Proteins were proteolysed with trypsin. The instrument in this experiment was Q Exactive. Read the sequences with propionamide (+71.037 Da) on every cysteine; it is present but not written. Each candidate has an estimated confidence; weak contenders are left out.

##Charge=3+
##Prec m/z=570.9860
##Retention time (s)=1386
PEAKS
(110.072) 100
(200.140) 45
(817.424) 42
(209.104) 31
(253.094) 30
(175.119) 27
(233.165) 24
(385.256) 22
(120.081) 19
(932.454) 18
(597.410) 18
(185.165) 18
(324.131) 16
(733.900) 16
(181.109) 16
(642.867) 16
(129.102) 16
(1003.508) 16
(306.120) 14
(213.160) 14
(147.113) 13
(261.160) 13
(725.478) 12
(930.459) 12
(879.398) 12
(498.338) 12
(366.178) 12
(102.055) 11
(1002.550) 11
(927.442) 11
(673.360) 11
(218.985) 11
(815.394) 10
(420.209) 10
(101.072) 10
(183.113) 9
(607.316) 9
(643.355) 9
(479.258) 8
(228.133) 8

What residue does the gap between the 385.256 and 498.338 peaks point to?
Peak-to-peak difference 113.082; matches leucine or isoleucine (L/I), residue mass 113.084.

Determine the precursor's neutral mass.
A neutral mass of 1709.936 Da follows from (m/z − 1.00728) × 3.

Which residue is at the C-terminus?
It is arginine (R).

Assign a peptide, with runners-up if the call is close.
{"NIQAHGVEHQVIPIR": "almost certain, 99%"}

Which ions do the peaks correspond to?
110.07	imm. H
200.14	a2
175.12	y1
385.26	y3
597.41	y5
733.90	y13-NH3^2
642.87	y11^2
725.48	y6
498.34	y4
366.18	VEH internal
102.06	imm. E
101.07	imm. Q
607.32	b11^2
228.13	b2

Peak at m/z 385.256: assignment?
The m/z 385.256 peak is y3, meaning the last 3 residues (PIR), charge 1+.

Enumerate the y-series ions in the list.
y1, y3, y4, y5, y6 and y11.